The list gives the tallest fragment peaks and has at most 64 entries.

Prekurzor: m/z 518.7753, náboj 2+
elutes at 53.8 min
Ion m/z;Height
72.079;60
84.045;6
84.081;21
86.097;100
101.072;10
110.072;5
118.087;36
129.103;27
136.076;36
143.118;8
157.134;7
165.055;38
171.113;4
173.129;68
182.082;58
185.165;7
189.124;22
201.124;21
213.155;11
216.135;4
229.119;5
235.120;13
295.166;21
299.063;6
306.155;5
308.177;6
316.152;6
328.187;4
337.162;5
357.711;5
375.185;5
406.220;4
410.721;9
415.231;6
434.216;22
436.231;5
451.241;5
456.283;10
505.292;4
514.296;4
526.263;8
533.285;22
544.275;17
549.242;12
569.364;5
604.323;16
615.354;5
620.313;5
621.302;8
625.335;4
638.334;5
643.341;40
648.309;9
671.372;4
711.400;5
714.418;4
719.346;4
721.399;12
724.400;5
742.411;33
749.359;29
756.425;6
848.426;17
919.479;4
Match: SLDPHAQVAV (confidence 99%)
Elemental formula: C45H73N13O15; Theoretical neutral mass: 1035.5349 Da; Mass error: +1.1 ppm; Share of listed intensity explained: 51%; Bond coverage: 6 of 9; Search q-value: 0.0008; Observed mass: 1035.536 Da
Assignments:
72.079 imm(V)
84.045 imm(Q-NH3)
86.097 imm(L/I)
101.072 imm(Q)
110.072 imm(H)
118.087 y_1+
171.113 y_2-H2O+
173.129 a_2+
189.124 y_2+
201.124 b_2+
229.119 int(LD)
235.120 int(PH)
306.155 int(PHA)
316.152 b_3+
337.162 int(HAQ)
375.185 b_7++
434.216 int(PHAQ)
436.231 int(HAQV)
533.285 int(PHAQV)
604.323 int(PHAQVA)
621.302 b_6+
721.399 y_7+
749.359 b_7+
848.426 b_8+

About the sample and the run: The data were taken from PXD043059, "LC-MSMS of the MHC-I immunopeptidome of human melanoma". In terms of species, the sample is from Homo sapiens. Experimental condition: extract: MHC class I immunoprecipitated peptides. Protease: none. Acquired on orbitrap.